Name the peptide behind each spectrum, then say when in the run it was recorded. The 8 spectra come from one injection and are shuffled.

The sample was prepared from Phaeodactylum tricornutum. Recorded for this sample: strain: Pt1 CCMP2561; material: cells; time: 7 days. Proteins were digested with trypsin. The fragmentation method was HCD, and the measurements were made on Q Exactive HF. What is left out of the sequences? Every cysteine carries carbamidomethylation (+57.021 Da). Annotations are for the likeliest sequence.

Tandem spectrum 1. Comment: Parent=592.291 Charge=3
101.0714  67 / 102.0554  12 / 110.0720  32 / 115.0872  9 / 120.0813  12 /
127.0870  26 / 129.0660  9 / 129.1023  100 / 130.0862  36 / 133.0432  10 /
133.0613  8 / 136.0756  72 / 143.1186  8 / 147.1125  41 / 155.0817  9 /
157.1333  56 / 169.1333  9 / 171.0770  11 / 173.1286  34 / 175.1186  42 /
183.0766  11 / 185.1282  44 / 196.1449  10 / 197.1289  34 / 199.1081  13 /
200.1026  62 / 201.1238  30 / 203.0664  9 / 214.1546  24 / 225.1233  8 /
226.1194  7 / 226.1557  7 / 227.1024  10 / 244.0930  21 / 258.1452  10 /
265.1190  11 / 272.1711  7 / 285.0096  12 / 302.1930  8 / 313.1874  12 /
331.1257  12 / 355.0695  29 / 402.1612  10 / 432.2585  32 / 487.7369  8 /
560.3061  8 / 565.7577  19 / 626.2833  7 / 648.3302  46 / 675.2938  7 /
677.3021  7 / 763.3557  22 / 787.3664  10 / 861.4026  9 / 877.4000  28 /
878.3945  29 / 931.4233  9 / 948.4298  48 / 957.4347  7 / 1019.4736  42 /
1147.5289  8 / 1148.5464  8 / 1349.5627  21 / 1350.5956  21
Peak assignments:
* 101.0714 = imm. Q
* 102.0554 = imm. E
* 129.1023 = y1-H2O
* 130.0862 = y1-NH3
* 147.1125 = y1
* 157.1333 = a2
* 185.1282 = b2
* 258.1452 = y2-H2O
* 313.1874 = b3
* 331.1257 = internal SDQ
* 402.1612 = internal SDQA
* 432.2585 = y3
* 565.7577 = y10-NH3++
* 648.3302 = y5
* 675.2938 = y12++
* 763.3557 = y6
* 877.4000 = y7
* 948.4298 = y8
* 1019.4736 = y9
* 1147.5289 = y10
Possible sequences:
1. IAQLSDQAANDTDREK: 0.99
Eluted at 15.5 min

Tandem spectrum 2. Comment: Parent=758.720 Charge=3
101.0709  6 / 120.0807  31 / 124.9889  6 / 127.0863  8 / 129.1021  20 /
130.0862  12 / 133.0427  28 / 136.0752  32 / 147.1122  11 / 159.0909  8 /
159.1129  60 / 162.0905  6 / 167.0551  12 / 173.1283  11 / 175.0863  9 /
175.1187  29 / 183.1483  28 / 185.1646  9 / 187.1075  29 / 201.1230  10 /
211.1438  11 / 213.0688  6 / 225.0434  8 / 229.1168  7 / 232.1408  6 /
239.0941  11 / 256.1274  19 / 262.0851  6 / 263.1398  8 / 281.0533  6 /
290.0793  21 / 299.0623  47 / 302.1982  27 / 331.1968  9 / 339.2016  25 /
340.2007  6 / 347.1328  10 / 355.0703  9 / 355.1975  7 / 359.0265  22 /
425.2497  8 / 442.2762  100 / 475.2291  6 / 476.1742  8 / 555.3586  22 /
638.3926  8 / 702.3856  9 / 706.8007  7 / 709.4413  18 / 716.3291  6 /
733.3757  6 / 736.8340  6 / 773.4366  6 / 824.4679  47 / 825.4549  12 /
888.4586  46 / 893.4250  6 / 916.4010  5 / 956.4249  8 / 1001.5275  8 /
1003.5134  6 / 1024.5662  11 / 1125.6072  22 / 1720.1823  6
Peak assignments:
* 101.0709 = imm. Q
* 133.0427 = imm. C(cam)
* 159.1129 = a2
* 175.1187 = y1
* 187.1075 = b2
* 232.1408 = y2
* 339.2016 = internal PLQ
* 347.1328 = b3
* 425.2497 = y4-NH3
* 442.2762 = y4
* 476.1742 = b4
* 555.3586 = y5
* 638.3926 = y6-CH4SO
* 702.3856 = y6
* 773.4366 = y7
* 888.4586 = y8
* 1001.5275 = y9
Possible sequences:
1. SVCEPLQTGITSIDAM[+15.9949]IPIGR: 0.99
Eluted at 92.0 min

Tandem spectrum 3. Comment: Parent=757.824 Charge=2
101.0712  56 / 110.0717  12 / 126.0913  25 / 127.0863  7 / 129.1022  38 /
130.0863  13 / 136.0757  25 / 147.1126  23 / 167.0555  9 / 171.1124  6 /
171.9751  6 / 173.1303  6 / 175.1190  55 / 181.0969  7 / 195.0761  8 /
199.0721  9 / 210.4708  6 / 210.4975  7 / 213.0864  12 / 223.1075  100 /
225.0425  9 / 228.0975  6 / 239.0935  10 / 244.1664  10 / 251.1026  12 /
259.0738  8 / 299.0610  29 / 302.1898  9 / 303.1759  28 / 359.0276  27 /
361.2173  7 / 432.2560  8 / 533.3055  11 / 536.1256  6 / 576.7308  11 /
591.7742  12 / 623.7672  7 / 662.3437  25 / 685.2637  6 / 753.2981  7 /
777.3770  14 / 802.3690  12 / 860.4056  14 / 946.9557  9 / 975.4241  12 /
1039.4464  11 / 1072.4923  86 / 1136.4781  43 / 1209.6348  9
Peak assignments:
* 101.0712 = imm. Q
* 136.0757 = imm. Y
* 175.1190 = y1
* 223.1075 = a2
* 251.1026 = b2
* 361.2173 = y3
* 432.2560 = y4
* 533.3055 = y5
* 623.7672 = y11-H2O++
* 662.3437 = y6
* 777.3770 = y7
* 860.4056 = y8-CH4SO
* 1039.4464 = y9
* 1072.4923 = y10-CH4SO
* 1136.4781 = y10
Possible sequences:
1. SYQPDM[+15.9949]DETASVR: 0.99
Eluted at 16.6 min

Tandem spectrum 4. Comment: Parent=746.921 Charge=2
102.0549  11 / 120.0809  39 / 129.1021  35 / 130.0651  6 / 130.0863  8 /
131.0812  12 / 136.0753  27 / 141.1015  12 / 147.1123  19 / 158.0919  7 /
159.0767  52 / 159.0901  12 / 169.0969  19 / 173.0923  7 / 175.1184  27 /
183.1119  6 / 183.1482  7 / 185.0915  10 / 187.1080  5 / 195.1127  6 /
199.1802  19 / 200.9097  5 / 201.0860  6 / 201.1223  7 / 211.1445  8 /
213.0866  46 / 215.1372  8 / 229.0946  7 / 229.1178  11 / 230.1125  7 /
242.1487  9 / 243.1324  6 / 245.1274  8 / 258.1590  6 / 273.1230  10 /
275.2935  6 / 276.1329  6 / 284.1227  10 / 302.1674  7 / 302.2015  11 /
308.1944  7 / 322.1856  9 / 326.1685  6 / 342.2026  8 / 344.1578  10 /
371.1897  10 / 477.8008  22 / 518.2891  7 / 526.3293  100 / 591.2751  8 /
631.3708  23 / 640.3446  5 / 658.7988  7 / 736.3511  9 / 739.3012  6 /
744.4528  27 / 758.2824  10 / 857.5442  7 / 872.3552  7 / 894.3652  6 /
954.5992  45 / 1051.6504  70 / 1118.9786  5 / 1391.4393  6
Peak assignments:
* 102.0549 = imm. E
* 131.0812 = a2
* 141.1015 = internal AP-CO
* 158.0919 = y1-NH3
* 159.0767 = b2
* 169.0969 = internal AP
* 175.1184 = y1
* 183.1482 = internal PL-CO
* 185.0915 = internal PD-CO
* 195.1127 = internal PP
* 211.1445 = internal PL
* 213.0866 = internal PD
* 215.1372 = internal LT
* 230.1125 = b3
* 243.1324 = internal LE
* 284.1227 = internal APD
* 308.1944 = internal PPL
* 477.8008 = y8++
* 518.2891 = y4
* 526.3293 = y9++
* 631.3708 = y5
* 744.4528 = y6
* 857.5442 = y7
* 954.5992 = y8
* 1051.6504 = y9
Possible sequences:
1. SAAPDPPLILTLER: 0.99
Eluted at 85.2 min

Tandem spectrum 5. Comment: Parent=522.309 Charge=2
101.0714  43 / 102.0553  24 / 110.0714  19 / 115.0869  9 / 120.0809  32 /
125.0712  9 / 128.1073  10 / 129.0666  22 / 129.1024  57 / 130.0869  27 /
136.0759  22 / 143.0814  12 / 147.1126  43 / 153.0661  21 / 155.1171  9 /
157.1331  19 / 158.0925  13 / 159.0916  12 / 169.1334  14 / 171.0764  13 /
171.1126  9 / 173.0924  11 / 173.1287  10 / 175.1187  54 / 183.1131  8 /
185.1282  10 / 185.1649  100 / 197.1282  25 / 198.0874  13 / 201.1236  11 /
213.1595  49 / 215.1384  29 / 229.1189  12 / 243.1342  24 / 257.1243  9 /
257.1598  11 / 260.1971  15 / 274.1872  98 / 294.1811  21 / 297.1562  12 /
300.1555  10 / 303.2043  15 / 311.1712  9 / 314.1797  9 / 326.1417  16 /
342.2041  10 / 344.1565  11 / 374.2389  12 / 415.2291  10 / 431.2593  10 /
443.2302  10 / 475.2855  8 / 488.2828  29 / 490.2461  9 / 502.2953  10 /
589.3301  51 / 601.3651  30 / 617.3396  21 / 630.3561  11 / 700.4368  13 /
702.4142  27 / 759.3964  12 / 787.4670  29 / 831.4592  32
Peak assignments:
* 102.0553 = imm. E
* 129.1024 = y1-H2O
* 130.0869 = y1-NH3
* 147.1126 = y1
* 185.1649 = a2
* 213.1595 = b2
* 303.2043 = y3
* 342.2041 = b3
* 374.2389 = y4
* 431.2593 = y5
* 488.2828 = y6
* 589.3301 = y7
* 702.4142 = y8
* 831.4592 = y9
Possible sequences:
1. VLEITGGAGVK: 0.99
Further peaks fit a co-eluting peptide: GAQSVVIDVR/2 at m/z 522.29, with b2 129.0666, y1 175.1187, b3 257.1243, y2 274.1872, b4 344.1565, y4 502.2953, y5 601.3651, y6 700.4368, y7 787.4670
Eluted at 32.6 min

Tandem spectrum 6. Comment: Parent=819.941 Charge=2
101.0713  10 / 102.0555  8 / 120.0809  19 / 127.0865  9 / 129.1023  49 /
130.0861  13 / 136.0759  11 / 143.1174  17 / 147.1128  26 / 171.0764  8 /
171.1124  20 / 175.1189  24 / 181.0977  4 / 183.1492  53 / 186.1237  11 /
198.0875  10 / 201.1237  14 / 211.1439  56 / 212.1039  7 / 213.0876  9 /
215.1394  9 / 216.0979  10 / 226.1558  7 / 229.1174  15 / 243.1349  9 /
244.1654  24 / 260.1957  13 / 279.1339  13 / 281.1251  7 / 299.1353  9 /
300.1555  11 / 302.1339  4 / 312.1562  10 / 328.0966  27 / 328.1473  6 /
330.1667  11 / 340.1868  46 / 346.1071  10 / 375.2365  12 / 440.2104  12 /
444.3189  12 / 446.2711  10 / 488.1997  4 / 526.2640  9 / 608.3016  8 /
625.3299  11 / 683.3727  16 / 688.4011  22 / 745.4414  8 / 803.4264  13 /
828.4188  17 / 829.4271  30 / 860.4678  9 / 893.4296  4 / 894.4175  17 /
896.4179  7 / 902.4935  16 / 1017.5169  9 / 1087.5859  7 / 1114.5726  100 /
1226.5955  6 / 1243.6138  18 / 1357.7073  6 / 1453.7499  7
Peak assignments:
* 102.0555 = imm. E
* 175.1189 = y1
* 186.1237 = b2
* 312.1562 = internal PDV
* 340.1868 = internal PLE
* 375.2365 = y3
* 446.2711 = y4
* 688.4011 = y6
* 803.4264 = y7
* 902.4935 = y8
* 1017.5169 = y9
* 1114.5726 = y10
* 1226.5955 = y11-NH3
* 1243.6138 = y11
* 1453.7499 = y13
Possible sequences:
1. GKPLEPDVDLEAISR: 0.98
Eluted at 55.8 min

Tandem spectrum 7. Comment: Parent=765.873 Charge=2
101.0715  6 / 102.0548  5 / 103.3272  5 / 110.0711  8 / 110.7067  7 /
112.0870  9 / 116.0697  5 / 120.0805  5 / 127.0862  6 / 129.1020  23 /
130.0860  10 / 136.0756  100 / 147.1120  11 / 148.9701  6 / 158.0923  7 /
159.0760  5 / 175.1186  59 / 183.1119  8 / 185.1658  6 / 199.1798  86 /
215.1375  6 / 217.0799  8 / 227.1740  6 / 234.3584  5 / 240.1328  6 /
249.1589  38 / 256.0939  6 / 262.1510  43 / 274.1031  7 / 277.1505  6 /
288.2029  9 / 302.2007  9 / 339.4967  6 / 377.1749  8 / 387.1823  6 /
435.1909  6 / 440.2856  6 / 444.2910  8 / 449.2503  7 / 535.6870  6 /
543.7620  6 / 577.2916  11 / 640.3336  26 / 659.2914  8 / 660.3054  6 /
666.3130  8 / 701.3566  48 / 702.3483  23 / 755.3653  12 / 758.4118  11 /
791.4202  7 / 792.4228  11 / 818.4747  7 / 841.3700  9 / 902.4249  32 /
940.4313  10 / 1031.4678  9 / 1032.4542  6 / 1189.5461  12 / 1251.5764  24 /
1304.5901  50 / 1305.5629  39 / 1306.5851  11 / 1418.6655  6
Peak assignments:
* 102.0548 = imm. E
* 112.0870 = imm. R-NH3
* 120.0805 = imm. F
* 136.0756 = imm. Y
* 158.0923 = y1-NH3
* 159.0760 = internal GT
* 175.1186 = y1
* 199.1798 = a2
* 227.1740 = b2
* 256.0939 = internal DGT-H2O
* 274.1031 = internal DGT
* 387.1823 = internal IDGT
* 449.2503 = y3-NH3
* 640.3336 = y5
* 755.3653 = y6
* 902.4249 = y7
* 1031.4678 = y8
* 1189.5461 = y10
* 1304.5901 = y11
Possible sequences:
1. LIDGTEFDSSYKR: 0.99
Eluted at 34.5 min

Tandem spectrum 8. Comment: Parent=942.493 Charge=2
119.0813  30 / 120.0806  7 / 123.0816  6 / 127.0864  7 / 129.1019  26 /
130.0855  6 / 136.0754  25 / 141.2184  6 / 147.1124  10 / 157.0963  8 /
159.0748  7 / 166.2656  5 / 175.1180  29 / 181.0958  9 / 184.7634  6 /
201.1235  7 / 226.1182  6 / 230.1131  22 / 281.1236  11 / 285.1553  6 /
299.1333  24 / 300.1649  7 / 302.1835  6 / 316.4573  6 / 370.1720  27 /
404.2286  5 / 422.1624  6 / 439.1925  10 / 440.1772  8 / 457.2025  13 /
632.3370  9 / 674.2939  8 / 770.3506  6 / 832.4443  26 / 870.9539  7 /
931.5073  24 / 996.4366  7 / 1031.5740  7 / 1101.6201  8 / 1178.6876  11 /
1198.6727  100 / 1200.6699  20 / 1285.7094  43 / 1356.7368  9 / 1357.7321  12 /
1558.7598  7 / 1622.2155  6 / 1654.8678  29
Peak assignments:
* 159.0748 = internal AS
* 175.1180 = y1
* 201.1235 = internal SL
* 226.1182 = internal QP
* 230.1131 = b2
* 281.1236 = internal PSN-H2O
* 299.1333 = internal PSN
* 370.1720 = internal PSNA
* 457.2025 = internal PSNAS
* 632.3370 = y5
* 832.4443 = y7
* 931.5073 = y8
* 1101.6201 = y10
* 1198.6727 = y11
* 1285.7094 = y12
* 1356.7368 = y13
* 1357.7321 = y13 iso1
* 1654.8678 = y16
Possible sequences:
1. TQPSNASPAVVSLSELQR: 0.99
Eluted at 61.6 min